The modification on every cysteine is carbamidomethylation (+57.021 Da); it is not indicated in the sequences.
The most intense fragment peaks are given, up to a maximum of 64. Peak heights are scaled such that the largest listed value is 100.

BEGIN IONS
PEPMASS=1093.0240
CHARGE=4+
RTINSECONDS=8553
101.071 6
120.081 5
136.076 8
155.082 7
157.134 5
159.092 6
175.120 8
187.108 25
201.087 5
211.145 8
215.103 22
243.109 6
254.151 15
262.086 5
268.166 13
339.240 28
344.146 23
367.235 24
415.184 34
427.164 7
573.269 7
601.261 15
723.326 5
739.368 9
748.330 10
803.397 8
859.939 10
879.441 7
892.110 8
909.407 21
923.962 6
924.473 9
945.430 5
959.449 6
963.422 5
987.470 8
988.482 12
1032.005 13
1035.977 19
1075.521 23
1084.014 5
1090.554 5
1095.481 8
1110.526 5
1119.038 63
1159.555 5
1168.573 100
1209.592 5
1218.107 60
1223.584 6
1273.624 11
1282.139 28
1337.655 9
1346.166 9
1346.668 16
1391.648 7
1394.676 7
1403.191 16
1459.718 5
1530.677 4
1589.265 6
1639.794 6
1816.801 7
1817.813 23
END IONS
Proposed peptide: DVEAWFNTQTEELNQQVVSSSEQLQCCQTEIIELRR as its M+1 isotope - very likely, 90%
Modifications: only the fixed ones; Formula: C183H291N53O67S2; Monoisotopic mass: 4367.0434 Da; Share of listed intensity explained: 67%; From protein: Keratin, type I cuticular Ha6 (KRT36, O76013); Taxon: Homo sapiens
Identified fragments:
1168.573 y19++
1119.038 y18++
1218.107 y20++
415.184 b4
1282.139 y21++
187.108 a2
1075.521 y17++
344.146 b3
215.103 b2
1346.668 y22++ M+1
1403.191 y23++
601.261 b5
1032.005 y16++
988.482 y15++
1273.624 y21-NH3++
748.330 b6
859.939 y13++
739.368 y11++
1337.655 y22-NH3++
1346.166 y22++
175.120 y1
803.397 y12++
1394.676 y23-NH3++
573.269 a5
159.092 Imm-W
101.071 Imm-Q
923.962 y14++
243.109 NQ internal
963.422 b8
120.081 Imm-F
1209.592 y20-NH3++
1110.526 y18-NH3++
1459.718 y24++
201.087 EA internal

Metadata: Species: Homo sapiens. The sample: material: stimulated saliva; extract: LysC and trypsin digest; method: nano-LC C18 reversed phase, Q Exactive HF, top12 DDA HCD. Digestion enzyme: trypsin. The fragments were produced by HCD.